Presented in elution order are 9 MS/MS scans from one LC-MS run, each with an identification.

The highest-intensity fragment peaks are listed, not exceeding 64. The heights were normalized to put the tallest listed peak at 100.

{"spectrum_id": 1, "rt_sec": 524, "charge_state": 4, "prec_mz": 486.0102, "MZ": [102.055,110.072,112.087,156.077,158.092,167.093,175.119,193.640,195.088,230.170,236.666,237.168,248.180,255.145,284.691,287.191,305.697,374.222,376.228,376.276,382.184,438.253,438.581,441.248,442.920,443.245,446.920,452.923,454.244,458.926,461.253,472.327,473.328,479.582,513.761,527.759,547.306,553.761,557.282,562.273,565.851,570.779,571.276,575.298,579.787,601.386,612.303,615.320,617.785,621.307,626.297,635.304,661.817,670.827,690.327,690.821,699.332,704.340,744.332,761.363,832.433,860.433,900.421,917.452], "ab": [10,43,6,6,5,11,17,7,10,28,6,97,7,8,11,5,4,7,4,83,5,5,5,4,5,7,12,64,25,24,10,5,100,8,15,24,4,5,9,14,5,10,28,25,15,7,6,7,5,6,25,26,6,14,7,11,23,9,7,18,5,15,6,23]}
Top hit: [TMT6plex]-GSSNEGVGHSQAGAPK[TMT6plex] (99%)
Modifications: a TMT 6/10/11-plex tag on the N-terminus and a TMT 6/10/11-plex tag on K16
Monoisotopic mass: 1940.0117 Da
Share of listed intensity explained: 69%
Bonds covered: 15 of 15
Annotation: E immonium 102.055; H immonium 110.072; internal-GH-CO 167.093; internal-GH 195.088; tag ion 230.170; y2^2 237.168; b1 287.191; b2 374.222; y1 376.276; b3-H2O 443.245; b3 461.253; y2 473.328; b9^2 527.759; a4 547.306; b4-H2O 557.282; b10-H2O^2 562.273; b10^2 571.276; b4 575.298; y4 601.386; b11-H2O^2 626.297; b11^2 635.304; b12-H2O^2 661.817; b12^2 670.827; b13-H2O^2 690.327; b13-NH3^2 690.821; b13^2 699.332; b5 704.340; b6-NH3 744.332; b6 761.363; a7 832.433; b7 860.433; b8-NH3 900.421; b8 917.452

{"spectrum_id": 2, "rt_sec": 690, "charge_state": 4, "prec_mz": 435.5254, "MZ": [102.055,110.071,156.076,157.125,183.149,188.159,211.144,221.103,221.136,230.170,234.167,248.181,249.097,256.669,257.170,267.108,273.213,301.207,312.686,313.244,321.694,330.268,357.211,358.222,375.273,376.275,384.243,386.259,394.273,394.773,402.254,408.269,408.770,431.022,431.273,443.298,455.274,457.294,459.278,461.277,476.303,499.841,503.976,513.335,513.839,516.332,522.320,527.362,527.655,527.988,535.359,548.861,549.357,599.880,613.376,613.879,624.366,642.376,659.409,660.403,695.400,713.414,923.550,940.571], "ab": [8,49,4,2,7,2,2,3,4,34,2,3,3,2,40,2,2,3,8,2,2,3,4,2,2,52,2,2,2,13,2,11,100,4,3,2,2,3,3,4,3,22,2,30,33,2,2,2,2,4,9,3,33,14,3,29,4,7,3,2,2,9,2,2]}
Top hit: [TMT6plex]-ATGK[TMT6plex]PIAEHK[TMT6plex] (99%)
Modifications: a TMT 6/10/11-plex tag on the N-terminus, a TMT 6/10/11-plex tag on K4 and a TMT 6/10/11-plex tag on K10
Monoisotopic mass: 1738.0710 Da
Share of listed intensity explained: 78%
Bonds covered: 9 of 9
Annotation: E immonium 102.055; H immonium 110.071; internal-PI-CO 183.149; internal-PI 211.144; tag ion 230.170; internal-EH-H2O 249.097; y2^2 257.170; internal-EH 267.108; a1 273.213; b1 301.207; y3-H2O^2 312.686; y3^2 321.694; y4^2 357.211; y1 376.275; b2-H2O 384.243; b2 402.254; b4^2 408.770; precursor-H2O^4 431.022; precursor-H2O^4+i 431.273; b9^3 455.274; b5^2 457.294; b3 459.278; y2 513.335; b6^2 513.839; internal-TGK[TMT6plex] 516.332; b7^2 549.357; b8^2 613.879; y3-H2O 624.366; y3 642.376; y4-H2O 695.400; y4 713.414; y6 923.550

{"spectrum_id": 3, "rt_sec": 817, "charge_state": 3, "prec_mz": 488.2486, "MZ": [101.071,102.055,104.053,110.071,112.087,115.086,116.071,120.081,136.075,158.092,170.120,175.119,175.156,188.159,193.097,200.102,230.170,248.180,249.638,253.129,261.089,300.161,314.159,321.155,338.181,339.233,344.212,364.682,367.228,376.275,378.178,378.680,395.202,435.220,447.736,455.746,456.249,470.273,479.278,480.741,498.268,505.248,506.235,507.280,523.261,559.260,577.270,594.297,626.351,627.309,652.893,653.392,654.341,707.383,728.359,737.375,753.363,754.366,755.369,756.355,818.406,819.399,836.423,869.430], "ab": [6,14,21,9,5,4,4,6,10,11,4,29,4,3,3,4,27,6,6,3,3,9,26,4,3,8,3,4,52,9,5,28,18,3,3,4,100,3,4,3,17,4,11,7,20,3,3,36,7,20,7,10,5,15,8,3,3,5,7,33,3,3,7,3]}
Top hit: [TMT6plex]-HMEELAQGYR (99%)
Modifications: a TMT 6/10/11-plex tag on the N-terminus
Monoisotopic mass: 1461.7237 Da
Share of listed intensity explained: 67%
Bonds covered: 9 of 9
Annotation: Q immonium 101.071; E immonium 102.055; M immonium 104.053; H immonium 110.071; R-NH3 immonium 112.087; Y immonium 136.075; y1-NH3 158.092; y1 175.119; internal-AQ 200.102; tag ion 230.170; b2^2 249.638; internal-ME 261.089; b3^2 314.159; y2-NH3 321.155; y2 338.181; a1 339.233; b1 367.228; y3-NH3 378.178; b4^2 378.680; y3 395.202; b5^2 435.220; a2 470.273; b2 498.268; y4-H2O 505.248; y4-NH3 506.235; y4 523.261; y5-NH3 577.270; y5 594.297; b3 627.309; y6 707.383; a4 728.359; b4 756.355; y7-H2O 818.406; y7-NH3 819.399; y7 836.423; b5 869.430

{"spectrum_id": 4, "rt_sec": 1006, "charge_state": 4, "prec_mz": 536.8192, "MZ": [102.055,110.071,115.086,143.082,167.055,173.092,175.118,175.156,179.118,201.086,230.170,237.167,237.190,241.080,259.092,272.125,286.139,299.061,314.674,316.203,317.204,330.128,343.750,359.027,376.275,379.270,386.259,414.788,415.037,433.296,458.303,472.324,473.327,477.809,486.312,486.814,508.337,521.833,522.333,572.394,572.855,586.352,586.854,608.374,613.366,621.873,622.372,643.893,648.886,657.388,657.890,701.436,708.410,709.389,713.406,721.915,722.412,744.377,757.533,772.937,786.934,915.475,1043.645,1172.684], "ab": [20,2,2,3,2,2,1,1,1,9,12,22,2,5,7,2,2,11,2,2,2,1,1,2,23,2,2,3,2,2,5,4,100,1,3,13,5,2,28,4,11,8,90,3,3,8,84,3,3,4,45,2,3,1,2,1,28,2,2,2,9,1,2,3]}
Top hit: [TMT6plex]-K[TMT6plex]VAASGAEAAEEVPK[TMT6plex] (99%)
Modifications: a TMT 6/10/11-plex tag on the N-terminus, a TMT 6/10/11-plex tag on K1 and a TMT 6/10/11-plex tag on K15
Monoisotopic mass: 2143.2457 Da
Share of listed intensity explained: 84%
Bonds covered: 13 of 14
Annotation: E immonium 102.055; internal-AA-CO 115.086; internal-AA 143.082; internal-AE-CO 173.092; internal-AE 201.086; tag ion 230.170; y2^2 237.167; internal-EE-H2O 241.080; internal-EE 259.092; internal-AEA 272.125; internal-AEE 330.128; b2^2 343.750; y1 376.275; b3^2 379.270; b4^2 414.788; b5^2 458.303; y2 473.327; b6-H2O^2 477.809; b6^2 486.814; b7^2 522.333; y3 572.394; b8^2 586.854; b9-H2O^2 613.366; b9^2 622.372; b10-H2O^2 648.886; b10^2 657.890; y4 701.436; b11-H2O^2 713.406; b11^2 722.412; b3 757.533; b12^2 786.934

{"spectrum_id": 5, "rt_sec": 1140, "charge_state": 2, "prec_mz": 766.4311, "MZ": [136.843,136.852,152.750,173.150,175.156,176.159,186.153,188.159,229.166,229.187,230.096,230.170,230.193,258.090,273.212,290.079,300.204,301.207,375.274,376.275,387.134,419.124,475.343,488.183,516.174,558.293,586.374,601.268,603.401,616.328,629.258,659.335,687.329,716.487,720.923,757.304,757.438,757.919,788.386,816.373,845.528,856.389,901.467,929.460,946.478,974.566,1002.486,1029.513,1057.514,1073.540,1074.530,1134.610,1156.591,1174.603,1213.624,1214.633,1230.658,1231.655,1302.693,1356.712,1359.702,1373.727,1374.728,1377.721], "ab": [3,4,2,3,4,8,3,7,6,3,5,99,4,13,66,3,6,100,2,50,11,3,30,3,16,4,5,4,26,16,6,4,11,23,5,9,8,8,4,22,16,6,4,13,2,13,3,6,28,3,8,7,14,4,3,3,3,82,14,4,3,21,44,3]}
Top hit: [TMT6plex]-APC[Carbamidomethyl]EELQVK[TMT6plex] (99%)
Modifications: a TMT 6/10/11-plex tag on the N-terminus, carbamidomethylation on C3 and a TMT 6/10/11-plex tag on K9
Monoisotopic mass: 1530.8482 Da
Share of listed intensity explained: 76%
Bonds covered: 8 of 8
Annotation: internal-PC[Carbamidomethyl]-CO 230.096; tag ion 230.170; internal-PC[Carbamidomethyl] 258.090; a1 273.212; internal-C[Carbamidomethyl]E 290.079; b1 301.207; y1 376.275; internal-PC[Carbamidomethyl]E 387.134; internal-C[Carbamidomethyl]EE 419.124; y2 475.343; internal-PC[Carbamidomethyl]EE 516.174; b3 558.293; y3-NH3 586.374; y3 603.401; y8^2 616.328; internal-PC[Carbamidomethyl]EEL 629.258; a4 659.335; b4 687.329; y4 716.487; precursor-NH3^2 757.919; b5 816.373; y5 845.528; a6 901.467; b6 929.460; y6 974.566; b7 1057.514; y7 1134.610; b8 1156.591; y8-NH3 1214.633; y8 1231.655

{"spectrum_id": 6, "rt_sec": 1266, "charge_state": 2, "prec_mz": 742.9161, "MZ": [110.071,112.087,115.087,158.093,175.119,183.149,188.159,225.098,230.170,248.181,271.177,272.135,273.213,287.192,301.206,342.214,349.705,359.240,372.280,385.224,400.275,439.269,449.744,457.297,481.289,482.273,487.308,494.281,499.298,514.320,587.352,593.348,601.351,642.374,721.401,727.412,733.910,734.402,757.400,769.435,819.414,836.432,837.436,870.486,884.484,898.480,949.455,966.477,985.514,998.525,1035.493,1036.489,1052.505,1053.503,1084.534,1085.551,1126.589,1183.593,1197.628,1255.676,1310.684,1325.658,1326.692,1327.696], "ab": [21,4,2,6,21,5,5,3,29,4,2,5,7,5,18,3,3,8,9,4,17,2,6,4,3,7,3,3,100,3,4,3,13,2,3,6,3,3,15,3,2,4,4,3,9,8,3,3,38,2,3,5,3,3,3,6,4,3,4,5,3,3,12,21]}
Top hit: [TMT6plex]-GLSNPAEVEALR (99%)
Modifications: a TMT 6/10/11-plex tag on the N-terminus
Monoisotopic mass: 1483.8197 Da
Share of listed intensity explained: 33%
Bonds covered: 9 of 11
Annotation: R-NH3 immonium 112.087; y1-NH3 158.093; y1 175.119; tag ion 230.170; y2-NH3 271.177; b1 287.192; y3-NH3 342.214; y3 359.240; a2 372.280; b2 400.275; b3 487.308; y5 587.352; b4 601.351; precursor-H2O^2 733.910; precursor-NH3^2 734.402; b6 769.435; a7 870.486; y8 884.484; b7 898.480; y9 998.525; y10 1085.551; b9 1126.589; b10 1197.628

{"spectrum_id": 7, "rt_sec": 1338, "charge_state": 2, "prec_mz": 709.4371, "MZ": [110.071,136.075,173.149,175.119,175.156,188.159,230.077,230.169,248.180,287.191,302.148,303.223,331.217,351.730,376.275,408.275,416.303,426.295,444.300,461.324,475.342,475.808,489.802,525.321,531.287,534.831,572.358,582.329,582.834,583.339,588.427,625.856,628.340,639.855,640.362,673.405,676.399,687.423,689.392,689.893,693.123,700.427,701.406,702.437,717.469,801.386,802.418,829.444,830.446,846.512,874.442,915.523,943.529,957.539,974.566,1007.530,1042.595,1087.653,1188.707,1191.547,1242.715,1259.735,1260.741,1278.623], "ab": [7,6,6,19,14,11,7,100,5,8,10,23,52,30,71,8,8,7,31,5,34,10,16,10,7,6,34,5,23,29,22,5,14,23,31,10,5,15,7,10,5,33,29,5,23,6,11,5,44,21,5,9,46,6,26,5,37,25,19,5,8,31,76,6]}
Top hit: [TMT6plex]-TLQEELVK[TMT6plex] (99%)
Modifications: a TMT 6/10/11-plex tag on the N-terminus and a TMT 6/10/11-plex tag on K8
Monoisotopic mass: 1416.8594 Da
Share of listed intensity explained: 55%
Bonds covered: 7 of 7
Annotation: tag ion 230.169; a1 303.223; b1 331.217; y1 376.275; a2 416.303; b2-H2O 426.295; b2 444.300; y2 475.342; b3 572.358; y3 588.427; a4 673.405; precursor-H2O^2 700.427; b4 701.406; y4 717.469; b5 830.446; y5 846.512; b6 943.529; y6-NH3 957.539; y6 974.566; b7 1042.595; y7 1087.653

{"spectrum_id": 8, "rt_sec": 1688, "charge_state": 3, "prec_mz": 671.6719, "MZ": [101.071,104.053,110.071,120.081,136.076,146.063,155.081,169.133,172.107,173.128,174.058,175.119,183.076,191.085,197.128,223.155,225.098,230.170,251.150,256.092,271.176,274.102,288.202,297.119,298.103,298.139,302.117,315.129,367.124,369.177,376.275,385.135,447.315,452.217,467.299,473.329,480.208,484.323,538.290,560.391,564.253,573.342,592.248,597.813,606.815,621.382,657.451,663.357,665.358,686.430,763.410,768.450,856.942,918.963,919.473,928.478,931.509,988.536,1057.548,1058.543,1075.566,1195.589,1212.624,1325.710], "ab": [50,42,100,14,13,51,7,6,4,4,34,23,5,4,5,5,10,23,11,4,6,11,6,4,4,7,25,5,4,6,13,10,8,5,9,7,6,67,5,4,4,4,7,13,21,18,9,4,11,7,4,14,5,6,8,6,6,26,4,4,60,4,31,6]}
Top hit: [Acetyl]-MQADSLLHSGYFHPVLR (99%)
Modifications: acetylation on the N-terminus
Monoisotopic mass: 2011.9938 Da
Share of listed intensity explained: 79%
Bonds covered: 13 of 16
Annotation: Q immonium 101.071; M immonium 104.053; H immonium 110.071; F immonium 120.081; Y immonium 136.076; a1 146.063; internal-PV-CO 169.133; b1 174.058; y1 175.119; internal-PV 197.128; internal-LH-CO 223.155; internal-HS 225.098; internal-LH 251.150; internal-ADS-H2O 256.092; y2-NH3 271.176; internal-ADS 274.102; y2 288.202; b2 302.117; internal-QAD 315.129; y4-NH3 467.299; y4 484.323; y9^2 538.290; y10-H2O^2 597.813; y10^2 606.815; y5 621.382; y11^2 663.357; y13^2 763.410; y6 768.450; y7 931.509; y8 988.536; y9-H2O 1057.548; y9-NH3 1058.543; y9 1075.566; y10-NH3 1195.589; y10 1212.624; y11 1325.710
Likely also present: [TMT6plex]-ETLLPIAK[TMT6plex]/2 at m/z 671.94, with y1 376.275; y2 447.315; y3 560.391; b3 573.342; y4 657.451; b4 686.430

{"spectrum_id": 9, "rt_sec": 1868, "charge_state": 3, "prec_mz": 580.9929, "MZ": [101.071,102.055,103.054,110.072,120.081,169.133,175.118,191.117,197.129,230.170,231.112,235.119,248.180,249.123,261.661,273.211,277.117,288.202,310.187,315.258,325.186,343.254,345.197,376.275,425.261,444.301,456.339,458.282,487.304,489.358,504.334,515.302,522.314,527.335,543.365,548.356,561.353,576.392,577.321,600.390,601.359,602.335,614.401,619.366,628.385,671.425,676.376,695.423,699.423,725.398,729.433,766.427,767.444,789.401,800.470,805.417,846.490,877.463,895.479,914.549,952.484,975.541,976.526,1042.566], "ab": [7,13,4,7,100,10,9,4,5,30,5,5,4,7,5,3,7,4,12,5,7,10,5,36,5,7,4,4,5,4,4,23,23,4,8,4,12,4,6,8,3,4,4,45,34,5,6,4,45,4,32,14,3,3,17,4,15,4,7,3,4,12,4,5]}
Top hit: [TMT6plex]-DLGLAFEFPPHIR (99%)
Modifications: a TMT 6/10/11-plex tag on the N-terminus
Monoisotopic mass: 1739.9562 Da
Share of listed intensity explained: 62%
Bonds covered: 12 of 12
Annotation: E immonium 102.055; H immonium 110.072; F immonium 120.081; y1 175.118; tag ion 230.170; internal-PH 235.119; internal-FE-CO 249.123; y4^2 261.661; internal-FE 277.117; y2 288.202; y5^2 310.187; b1 345.197; y3 425.261; b2 458.282; a3 487.304; b3 515.302; y4 522.314; a4 600.390; y5-NH3 602.335; y5 619.366; b4 628.385; a5 671.425; b5 699.423; b6 846.490; y7-H2O 877.463; y7 895.479; b7 975.541

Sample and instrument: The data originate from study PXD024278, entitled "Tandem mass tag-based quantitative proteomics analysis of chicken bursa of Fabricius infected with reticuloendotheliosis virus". In terms of species, the sample is from Gallus gallus. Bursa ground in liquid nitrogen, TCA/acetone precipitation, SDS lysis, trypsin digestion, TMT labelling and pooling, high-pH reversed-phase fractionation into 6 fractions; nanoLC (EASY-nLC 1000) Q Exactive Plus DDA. The sample: strain: specific-pathogen-free chicken; material: bursa of Fabricius; fraction: 8. Cleaved with trypsin. MS2 spectra: HCD, acquired on Q Exactive Plus.